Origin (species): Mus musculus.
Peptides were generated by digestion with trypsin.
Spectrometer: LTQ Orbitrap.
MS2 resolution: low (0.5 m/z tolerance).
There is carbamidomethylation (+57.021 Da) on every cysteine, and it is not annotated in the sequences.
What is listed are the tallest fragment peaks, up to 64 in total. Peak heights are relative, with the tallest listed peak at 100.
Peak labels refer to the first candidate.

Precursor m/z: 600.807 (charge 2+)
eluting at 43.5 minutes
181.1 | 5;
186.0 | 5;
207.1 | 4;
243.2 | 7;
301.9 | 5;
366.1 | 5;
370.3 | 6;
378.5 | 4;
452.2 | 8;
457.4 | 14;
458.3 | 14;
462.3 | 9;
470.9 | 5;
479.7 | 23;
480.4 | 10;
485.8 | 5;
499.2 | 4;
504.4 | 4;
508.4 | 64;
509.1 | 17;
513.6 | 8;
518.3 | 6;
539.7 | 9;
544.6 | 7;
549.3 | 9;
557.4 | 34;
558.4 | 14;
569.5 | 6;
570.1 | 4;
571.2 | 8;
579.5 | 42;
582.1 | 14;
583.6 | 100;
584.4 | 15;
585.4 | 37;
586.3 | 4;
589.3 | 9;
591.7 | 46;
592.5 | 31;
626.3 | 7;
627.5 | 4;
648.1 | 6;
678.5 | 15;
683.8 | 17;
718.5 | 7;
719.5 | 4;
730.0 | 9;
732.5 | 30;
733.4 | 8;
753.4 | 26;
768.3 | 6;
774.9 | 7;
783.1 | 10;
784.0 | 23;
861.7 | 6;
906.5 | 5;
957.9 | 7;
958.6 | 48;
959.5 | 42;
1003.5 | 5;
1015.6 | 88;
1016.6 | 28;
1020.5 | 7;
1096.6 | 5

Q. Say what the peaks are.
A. 181.1 is y1+ +R[+6.0201] | 457.4 is y3+ +YI | 585.4 is y4+ +Q | 732.5 is y5+ +F | 958.6 is y7+ +PE | 479.7 is y7++ | 1015.6 is y8+ +G | 508.4 is y8++ | 186.0 is b2+ +NA | 243.2 is b3+ +G | 1020.5 is b9+ | 452.2 is b5-NH3+ | 1003.5 is b9-NH3+ | 591.7 is precursor-H2O++ | 586.3 is y4+ isotope | 733.4 is y5+ isotope | 1016.6 is y8+ isotope

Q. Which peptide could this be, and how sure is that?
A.
* NAGPEFQYIR[+6.0201] (99%)